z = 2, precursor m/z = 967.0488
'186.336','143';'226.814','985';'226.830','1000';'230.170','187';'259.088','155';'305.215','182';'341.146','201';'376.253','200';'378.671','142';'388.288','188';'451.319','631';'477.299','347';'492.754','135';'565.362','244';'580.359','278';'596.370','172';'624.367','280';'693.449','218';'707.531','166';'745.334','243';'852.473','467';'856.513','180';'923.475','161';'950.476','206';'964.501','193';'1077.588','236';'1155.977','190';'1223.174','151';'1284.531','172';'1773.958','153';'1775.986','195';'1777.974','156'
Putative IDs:
- [TMTpro]-ATFPENIYIEK[TMTpro] | 99%
PTMs: a TMTpro tag on the N-terminus and a TMTpro tag on K11
Molecular formula: C78[13C]14H143N15[15N]4O25
Calculated mass: 1932.0854 Da
Precursor mass error: -1.2 ppm
Bonds covered: 8 of 10
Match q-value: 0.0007
Source protein: DUF218 domain-containing protein (Bd1767, Q6MM75)
Position in protein: 144-154
Species: Bdellovibrio bacteriovorus
Measured neutral mass: 1932.083 Da
Order taken from the database: P4-N6
Assigned peaks: y1 (451.319), y2 (580.359), y3 (693.449), y4 (856.513), b1 (376.253), b2 (477.299), b3 (624.367), b6 (964.501), b7 (1077.588), a3 (596.370), int(PEN) (341.146), whole tag (305.215)

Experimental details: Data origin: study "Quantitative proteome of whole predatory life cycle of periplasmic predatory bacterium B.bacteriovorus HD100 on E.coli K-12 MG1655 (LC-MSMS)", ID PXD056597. Sampled organism(s): Bdellovibrio bacteriovorus HD100. Conditions of this sample: strain: HD100 and K-12 MG1655; material: cell pellet; genotype: wild type; medium: Ca/HEPES buffer. Digest: trypsin. Acquisition instrument: Orbitrap Fusion Lumos.